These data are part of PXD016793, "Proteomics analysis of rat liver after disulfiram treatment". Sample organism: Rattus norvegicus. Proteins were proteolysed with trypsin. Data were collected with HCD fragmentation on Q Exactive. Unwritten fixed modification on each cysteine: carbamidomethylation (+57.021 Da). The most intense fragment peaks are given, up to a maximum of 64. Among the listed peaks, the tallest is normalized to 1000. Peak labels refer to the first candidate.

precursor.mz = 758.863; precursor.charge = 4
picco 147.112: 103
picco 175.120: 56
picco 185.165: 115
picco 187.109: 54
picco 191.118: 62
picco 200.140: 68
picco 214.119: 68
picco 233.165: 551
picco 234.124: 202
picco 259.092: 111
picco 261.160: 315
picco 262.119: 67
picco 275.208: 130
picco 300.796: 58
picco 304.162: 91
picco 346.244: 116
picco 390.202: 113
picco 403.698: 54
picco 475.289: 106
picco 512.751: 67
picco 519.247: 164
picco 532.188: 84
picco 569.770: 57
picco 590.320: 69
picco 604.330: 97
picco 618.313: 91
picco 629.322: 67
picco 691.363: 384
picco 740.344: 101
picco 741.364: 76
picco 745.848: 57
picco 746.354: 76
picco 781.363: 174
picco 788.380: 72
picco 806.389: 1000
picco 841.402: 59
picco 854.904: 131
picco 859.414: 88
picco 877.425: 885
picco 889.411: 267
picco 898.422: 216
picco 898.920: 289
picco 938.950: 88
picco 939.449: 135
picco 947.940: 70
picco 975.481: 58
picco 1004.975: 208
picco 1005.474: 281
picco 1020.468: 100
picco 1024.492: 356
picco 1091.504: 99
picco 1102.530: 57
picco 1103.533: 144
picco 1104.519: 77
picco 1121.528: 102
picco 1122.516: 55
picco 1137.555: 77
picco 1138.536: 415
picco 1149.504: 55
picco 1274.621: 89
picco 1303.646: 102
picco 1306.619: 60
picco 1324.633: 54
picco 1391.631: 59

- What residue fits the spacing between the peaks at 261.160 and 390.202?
  Peak-to-peak difference 129.042; matches glutamate (E), residue mass 129.043.

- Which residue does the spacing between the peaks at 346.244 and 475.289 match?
  gap=129.045; residue=glutamate (E); residue mass=129.043

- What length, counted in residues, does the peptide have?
  The peptide has 26 residues.

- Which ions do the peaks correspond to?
  806.389 -> y7; 877.425 -> y8; 233.165 -> a2; 1138.536 -> y10; 691.363 -> y6; 1024.492 -> y9; 261.160 -> b2; 898.920 -> b15^2 M+1; 1005.474 -> b17^2 M+1; 889.411 -> b15-H2O^2; 898.422 -> b15^2; 1004.975 -> b17^2; 234.124 -> int(NF-CO); 781.363 -> b13^2; 519.247 -> b4; 939.449 -> b16-NH3^2; 854.904 -> b14^2; 275.208 -> y2; 346.244 -> y3; 390.202 -> b3; 259.092 -> int(EE); 475.289 -> y4; 147.112 -> y1; 604.330 -> y5; 618.313 -> b5; 1274.621 -> b10; 859.414 -> y8-H2O; 938.950 -> b16-H2O^2; 1137.555 -> b9; 746.354 -> b12^2 M+1; 788.380 -> y7-H2O; 947.940 -> b16^2; 590.320 -> a5; 200.140 -> int(AK); 214.119 -> int(VN); 512.751 -> y9^2; 262.119 -> int(NF); 1306.619 -> y12-H2O; 745.848 -> b12^2; 569.770 -> y10^2; 403.698 -> y7^2; 1324.633 -> y12; 187.109 -> int(SV)

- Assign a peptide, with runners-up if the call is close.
  FLEEVKNNYHSEAFSVNFADSEEAKK - confident, 99%

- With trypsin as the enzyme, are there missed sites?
  2 missed: after K6 and K25.

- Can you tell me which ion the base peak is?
  The ion observed at m/z 806.389 is y7. It represents the last 7 residues (DSEEAKK), charge 1+.

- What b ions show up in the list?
  b2, b3, b4, b5, b9, b10, b12, b13, b14, b15, b16 and b17.